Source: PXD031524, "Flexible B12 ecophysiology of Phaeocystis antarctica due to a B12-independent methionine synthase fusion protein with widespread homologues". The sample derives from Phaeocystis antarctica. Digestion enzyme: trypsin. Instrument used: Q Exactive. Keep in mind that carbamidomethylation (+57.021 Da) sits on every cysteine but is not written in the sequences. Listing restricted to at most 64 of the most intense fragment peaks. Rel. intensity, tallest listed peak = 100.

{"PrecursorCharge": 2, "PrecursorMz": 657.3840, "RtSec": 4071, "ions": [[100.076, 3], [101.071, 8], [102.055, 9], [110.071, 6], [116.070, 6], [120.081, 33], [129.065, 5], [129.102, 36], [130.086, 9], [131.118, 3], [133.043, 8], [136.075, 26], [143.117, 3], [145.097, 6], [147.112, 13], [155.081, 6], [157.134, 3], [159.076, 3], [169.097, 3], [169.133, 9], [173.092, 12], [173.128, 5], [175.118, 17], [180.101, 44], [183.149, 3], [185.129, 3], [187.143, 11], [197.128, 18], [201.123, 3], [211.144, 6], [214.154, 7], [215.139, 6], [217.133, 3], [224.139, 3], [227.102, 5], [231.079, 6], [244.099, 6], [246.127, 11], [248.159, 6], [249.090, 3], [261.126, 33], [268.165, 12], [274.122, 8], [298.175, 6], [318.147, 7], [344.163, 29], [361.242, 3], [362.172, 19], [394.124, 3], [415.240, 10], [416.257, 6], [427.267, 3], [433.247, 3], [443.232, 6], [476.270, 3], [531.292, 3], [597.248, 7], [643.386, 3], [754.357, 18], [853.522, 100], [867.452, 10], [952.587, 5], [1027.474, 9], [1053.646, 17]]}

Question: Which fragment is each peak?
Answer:
101.071 → immonium Q
175.118 → y1
197.128 → b2-CH4SO
261.126 → b2
298.175 → b3-CH4SO
344.163 → b3-H2O
362.172 → b3
416.257 → y4
427.267 → y8++
443.232 → b4-H2O
643.386 → y6
853.522 → y8
952.587 → y9
1053.646 → y10

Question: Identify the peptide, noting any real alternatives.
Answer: LM(ox)TVPLVQGALR - 0.99
Likely interfering peptide: ATLCIYDDLTK, 2+, precursor 656.83. Ions: y1 147.112, b2 173.092, y2 248.159, y3 361.242, y4 476.270, y6 754.357, y8 1027.474